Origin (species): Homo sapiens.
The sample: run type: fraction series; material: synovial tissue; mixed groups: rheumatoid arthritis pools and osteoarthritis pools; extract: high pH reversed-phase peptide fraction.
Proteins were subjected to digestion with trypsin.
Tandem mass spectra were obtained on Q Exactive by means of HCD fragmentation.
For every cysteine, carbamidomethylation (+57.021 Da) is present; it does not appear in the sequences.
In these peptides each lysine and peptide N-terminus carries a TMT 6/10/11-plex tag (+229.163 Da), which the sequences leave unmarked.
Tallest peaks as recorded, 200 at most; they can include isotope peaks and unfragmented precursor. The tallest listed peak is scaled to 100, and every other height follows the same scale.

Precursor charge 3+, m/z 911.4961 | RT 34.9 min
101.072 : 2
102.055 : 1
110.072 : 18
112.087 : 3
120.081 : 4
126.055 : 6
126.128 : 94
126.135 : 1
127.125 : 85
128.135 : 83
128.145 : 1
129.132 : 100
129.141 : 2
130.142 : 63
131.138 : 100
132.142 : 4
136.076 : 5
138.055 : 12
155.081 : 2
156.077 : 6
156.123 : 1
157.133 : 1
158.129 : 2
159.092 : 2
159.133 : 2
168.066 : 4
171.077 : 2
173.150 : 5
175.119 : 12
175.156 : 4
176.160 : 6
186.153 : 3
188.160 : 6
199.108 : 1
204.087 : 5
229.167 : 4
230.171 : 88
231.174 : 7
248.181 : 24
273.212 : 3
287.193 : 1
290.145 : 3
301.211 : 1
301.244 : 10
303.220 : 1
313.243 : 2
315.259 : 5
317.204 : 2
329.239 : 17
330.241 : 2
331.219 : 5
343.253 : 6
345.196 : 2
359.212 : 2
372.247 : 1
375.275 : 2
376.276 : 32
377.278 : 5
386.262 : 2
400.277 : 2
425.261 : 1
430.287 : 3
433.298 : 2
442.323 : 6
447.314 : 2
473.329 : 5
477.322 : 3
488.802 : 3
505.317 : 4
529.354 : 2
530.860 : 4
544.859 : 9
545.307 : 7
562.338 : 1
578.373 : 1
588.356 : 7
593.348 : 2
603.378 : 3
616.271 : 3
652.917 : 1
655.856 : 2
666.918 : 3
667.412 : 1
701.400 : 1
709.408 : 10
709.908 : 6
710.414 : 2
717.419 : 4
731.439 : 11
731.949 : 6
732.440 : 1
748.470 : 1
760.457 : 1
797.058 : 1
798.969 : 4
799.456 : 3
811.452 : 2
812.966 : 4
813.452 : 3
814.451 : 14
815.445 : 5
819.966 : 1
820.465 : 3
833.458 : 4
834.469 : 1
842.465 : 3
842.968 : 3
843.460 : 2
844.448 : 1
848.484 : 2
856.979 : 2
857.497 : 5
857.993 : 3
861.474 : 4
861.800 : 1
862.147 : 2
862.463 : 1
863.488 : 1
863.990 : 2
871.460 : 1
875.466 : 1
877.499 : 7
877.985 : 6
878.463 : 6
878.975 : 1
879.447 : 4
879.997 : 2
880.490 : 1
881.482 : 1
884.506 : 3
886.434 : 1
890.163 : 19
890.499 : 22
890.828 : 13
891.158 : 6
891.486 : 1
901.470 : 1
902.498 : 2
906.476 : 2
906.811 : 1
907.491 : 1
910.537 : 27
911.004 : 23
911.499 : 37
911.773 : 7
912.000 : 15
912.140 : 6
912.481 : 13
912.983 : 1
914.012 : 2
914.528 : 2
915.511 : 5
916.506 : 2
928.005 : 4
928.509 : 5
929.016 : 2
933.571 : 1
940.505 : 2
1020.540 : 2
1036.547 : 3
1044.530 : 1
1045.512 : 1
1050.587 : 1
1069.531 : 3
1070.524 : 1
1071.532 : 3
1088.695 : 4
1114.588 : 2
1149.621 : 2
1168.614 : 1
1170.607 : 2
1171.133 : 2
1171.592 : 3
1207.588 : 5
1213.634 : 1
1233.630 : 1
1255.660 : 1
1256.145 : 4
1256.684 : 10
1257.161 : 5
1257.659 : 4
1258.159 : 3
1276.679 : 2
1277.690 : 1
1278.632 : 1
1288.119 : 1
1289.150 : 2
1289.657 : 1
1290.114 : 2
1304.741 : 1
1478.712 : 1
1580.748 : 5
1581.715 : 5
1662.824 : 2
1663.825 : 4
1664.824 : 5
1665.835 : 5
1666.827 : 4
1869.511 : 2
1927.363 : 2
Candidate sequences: {"VLSTTKPFEYETPEM[Oxidation]EK": "99%"}
PTMs: oxidation on M15 | Formula: C115[13C]12H201N22[15N]3O38S | Explained intensity: 62% | Backbone bonds with an ion: 11 of 16 | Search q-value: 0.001 | Order not shown by the fragments: P7-F8, E9-Y10, P13-M15
Peak assignments: 129.132 -> reporter ion, 131.138 -> reporter ion, 126.128 -> reporter ion, 230.171 -> cleaved tag, 127.125 -> reporter ion, 128.135 -> reporter ion, 130.142 -> reporter ion, 911.499 -> precursor³⁺, 376.276 -> y1, 890.499 -> precursor-CH4SO³⁺+i, 890.163 -> precursor-CH4SO³⁺, 329.239 -> b1, 814.451 -> y5-CH4SO, 890.828 -> precursor-CH4SO³⁺+2i, 731.439 -> b5, 301.244 -> a1, 544.859 -> b6²⁺, 588.356 -> y3-CH4SO, 877.499 -> b11²⁺, 231.174 -> cleaved tag+i, 878.463 -> y5, 891.158 -> precursor-CH4SO³⁺+3i, 442.323 -> b2, 928.509 -> b12²⁺+i, 136.076 -> Y immonium, 377.278 -> y1+i, 812.966 -> b10²⁺, 120.081 -> F immonium, 928.005 -> b12²⁺, 132.142 -> reporter ion+i, 505.317 -> y2, 1088.695 -> b6, 666.918 -> b8²⁺, 1114.588 -> b15²⁺, 1170.607 -> b16-NH3²⁺, 529.354 -> b3, 330.241 -> b1+i, 129.141 -> reporter ion, 929.016 -> b12²⁺+2i, 732.440 -> b5+i, 102.055 -> E immonium, 126.135 -> reporter ion